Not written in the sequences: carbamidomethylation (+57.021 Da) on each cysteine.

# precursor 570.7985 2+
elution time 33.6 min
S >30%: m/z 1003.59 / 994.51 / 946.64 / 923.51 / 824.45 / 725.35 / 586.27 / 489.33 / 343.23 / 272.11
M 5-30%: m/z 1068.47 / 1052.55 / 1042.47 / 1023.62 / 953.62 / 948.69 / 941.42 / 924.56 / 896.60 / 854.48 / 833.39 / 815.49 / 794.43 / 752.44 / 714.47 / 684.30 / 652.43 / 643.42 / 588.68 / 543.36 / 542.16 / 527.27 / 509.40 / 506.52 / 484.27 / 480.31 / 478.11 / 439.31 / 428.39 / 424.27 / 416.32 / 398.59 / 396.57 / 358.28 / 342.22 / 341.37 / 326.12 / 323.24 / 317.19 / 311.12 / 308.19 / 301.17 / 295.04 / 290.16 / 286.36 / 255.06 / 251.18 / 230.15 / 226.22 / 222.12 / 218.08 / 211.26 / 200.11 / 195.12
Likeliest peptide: HGIQCEVVAK
P(correct): 99%
Modified residues: only the fixed ones; Chemical formula: C48H81N15O15S; Calculated mass: 1139.5757 Da; Explained intensity: 34%; Backbone bonds with an ion: 7 of 9; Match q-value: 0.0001; Precursor neutral mass: 1139.582 Da; Residues whose order the peaks leave open: Q4-E6
Annotation: b2 (195.12), y2 (218.08), b3-H2O (290.16), b3 (308.19), y3 (317.19), y4 (416.32), b6 (725.35), y7-H2O (815.49), b7 (824.45), y7 (833.39), b8 (923.51), b8 13C (924.56), y8 (946.64), b9 (994.51), y9 (1003.59)

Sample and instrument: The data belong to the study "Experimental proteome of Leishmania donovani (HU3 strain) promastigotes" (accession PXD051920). Sample species: Leishmania donovani. Conditions of this sample: strain: HU3; material: promastigote cells; time: mid-logarithmic growth phase; medium: RPMI with 10% fetal bovine serum and hemin. Digestion was done with trypsin. Data acquired on LTQ Orbitrap Velos. The fragment scans are low resolution (about ±0.5 m/z).